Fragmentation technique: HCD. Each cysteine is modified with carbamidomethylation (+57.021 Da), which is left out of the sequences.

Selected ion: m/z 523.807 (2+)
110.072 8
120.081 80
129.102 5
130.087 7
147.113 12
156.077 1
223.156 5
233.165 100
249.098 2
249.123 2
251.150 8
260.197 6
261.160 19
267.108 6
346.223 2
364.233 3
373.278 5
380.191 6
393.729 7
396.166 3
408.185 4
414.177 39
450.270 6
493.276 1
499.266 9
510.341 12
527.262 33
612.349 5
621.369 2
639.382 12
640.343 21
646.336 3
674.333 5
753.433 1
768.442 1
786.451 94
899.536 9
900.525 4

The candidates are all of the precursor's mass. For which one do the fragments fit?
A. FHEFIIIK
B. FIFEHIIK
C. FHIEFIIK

Final answer: B, FIFEHIIK. The number of matched b and y ions is 7 for A, 11 for B and 7 for C.

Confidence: 0.99
Matched peaks: a2 (233.165) | y6 (786.451) | F immonium (120.081) | int FEH (414.177) | int IFEH (527.262) | b2 (261.160) | y5 (639.382) | y4 (510.341) | y1 (147.113) | y7 (899.536) | int HI (251.150) | H immonium (110.072) | y1-NH3 (130.087) | y6++ (393.729) | y7++ (450.270) | int EHI (380.191) | int EH (267.108) | y2 (260.197) | int HI-CO (223.156) | y3 (373.278) | b5 (674.333) | y1-H2O (129.102) | int FEH-H2O (396.166) | int HII (364.233) | a5 (646.336) | y5-H2O (621.369) | int EH-H2O (249.098) | y6-H2O (768.442) | int EHII (493.276)